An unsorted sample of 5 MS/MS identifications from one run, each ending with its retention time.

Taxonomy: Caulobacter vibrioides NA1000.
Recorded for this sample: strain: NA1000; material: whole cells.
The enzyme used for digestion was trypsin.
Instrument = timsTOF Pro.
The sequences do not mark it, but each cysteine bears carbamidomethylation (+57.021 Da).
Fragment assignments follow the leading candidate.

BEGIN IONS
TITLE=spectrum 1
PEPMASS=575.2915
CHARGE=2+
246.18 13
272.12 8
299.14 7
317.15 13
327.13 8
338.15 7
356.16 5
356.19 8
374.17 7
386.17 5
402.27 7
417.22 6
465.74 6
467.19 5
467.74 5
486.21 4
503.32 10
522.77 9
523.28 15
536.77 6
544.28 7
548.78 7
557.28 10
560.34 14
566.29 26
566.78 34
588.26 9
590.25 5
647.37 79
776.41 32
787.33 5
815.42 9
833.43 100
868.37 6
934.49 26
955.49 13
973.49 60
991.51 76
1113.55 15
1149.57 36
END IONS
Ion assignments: 246.18 y2, 402.27 y4, 503.32 y5, 560.34 y6, 647.37 y7, 776.41 y8, 833.43 y9, 417.22 y9++, 934.49 y10, 467.74 y10++, 991.51 y11, 317.15 b4, 374.17 b5, 590.25 b7, 815.42 y9-H2O, 973.49 y11-H2O, 522.77 y12-H2O++, 299.14 b4-H2O, 356.16 b5-H2O, 787.33 b10-H2O, 566.29 p-H2O++, 566.78 p-NH3++, 1149.57 p
First choice: SAGTGESGTGVVK
How sure: 0.99
Retention time: 15.1 min

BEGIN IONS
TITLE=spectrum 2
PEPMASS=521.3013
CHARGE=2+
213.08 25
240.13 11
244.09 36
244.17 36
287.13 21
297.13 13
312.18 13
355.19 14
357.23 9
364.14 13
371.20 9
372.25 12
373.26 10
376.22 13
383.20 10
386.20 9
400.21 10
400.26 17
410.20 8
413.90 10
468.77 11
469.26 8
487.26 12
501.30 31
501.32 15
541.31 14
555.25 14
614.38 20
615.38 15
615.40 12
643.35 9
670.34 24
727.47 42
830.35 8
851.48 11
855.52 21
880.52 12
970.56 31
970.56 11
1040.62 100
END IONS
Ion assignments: 244.17 y2, 372.25 y3, 501.30 y4, 614.38 y5, 727.47 y6, 855.52 y8, 970.56 y9, 244.09 b3, 670.34 b7, 410.20 b5-H2O, 355.19 internal-EKP
First choice: AN(+0.98)GALIEKPK
How sure: 0.99
Retention time: 19.1 min

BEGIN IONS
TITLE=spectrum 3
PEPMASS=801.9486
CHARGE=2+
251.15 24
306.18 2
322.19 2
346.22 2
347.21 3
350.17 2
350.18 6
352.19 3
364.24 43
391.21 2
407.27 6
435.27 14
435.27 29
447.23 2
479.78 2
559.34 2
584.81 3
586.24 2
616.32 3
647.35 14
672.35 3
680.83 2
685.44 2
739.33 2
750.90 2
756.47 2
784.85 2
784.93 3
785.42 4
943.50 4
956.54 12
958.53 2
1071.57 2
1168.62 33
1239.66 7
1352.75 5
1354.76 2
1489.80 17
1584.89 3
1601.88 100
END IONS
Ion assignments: 559.34 y5, 956.54 y9, 1071.57 y10, 1168.62 y11, 584.81 y11++, 1239.66 y12, 1352.75 y13, 1489.80 y14, 251.15 b2, 364.24 b3, 435.27 b4, 647.35 b6, 943.50 b9, 672.35 b13++, 346.22 b3-H2O, 322.19 internal-HLA
First choice: LHLAPDPAQTEGLLK
How sure: 0.99
Retention time: 35.7 min

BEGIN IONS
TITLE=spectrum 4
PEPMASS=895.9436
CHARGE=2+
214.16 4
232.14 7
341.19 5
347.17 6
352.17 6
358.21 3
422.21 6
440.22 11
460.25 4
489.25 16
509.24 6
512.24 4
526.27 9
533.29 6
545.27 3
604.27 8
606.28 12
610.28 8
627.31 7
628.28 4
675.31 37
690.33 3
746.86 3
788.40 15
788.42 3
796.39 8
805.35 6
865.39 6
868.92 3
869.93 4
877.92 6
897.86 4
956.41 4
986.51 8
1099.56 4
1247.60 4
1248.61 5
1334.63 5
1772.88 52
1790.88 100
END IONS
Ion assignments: 232.14 y2, 347.17 y3, 489.25 y5, 604.27 y6, 675.31 y7, 788.40 y8, 986.51 y10, 1247.60 y12, 1334.63 y13, 746.86 y15++, 805.35 b8, 440.22 b5-NH3, 526.27 b6-H2O, 627.31 b7-H2O, 1099.56 b11-NH3, 214.16 a2, 1790.88 p, 1248.61 y12 isotope
First choice: QIGSASTCVVIADAAN(+0.98)GR
How sure: 0.99
Retention time: 33.5 min

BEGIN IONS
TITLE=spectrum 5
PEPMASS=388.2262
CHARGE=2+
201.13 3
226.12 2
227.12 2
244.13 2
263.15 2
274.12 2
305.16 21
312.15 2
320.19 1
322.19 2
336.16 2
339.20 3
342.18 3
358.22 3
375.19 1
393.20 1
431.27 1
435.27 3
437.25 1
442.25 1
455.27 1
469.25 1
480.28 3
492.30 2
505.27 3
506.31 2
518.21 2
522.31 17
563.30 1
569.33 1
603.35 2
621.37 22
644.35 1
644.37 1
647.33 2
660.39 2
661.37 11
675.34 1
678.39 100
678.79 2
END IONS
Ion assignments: 322.19 y2, 435.27 y3, 522.31 y4, 621.37 y5, 678.39 y6, 305.16 y2-NH3, 505.27 y4-NH3, 603.35 y5-H2O, 660.39 y6-H2O, 661.37 y6-NH3, 201.13 internal-SL
First choice: PGVSLFR
How sure: 0.99
Retention time: 34.4 min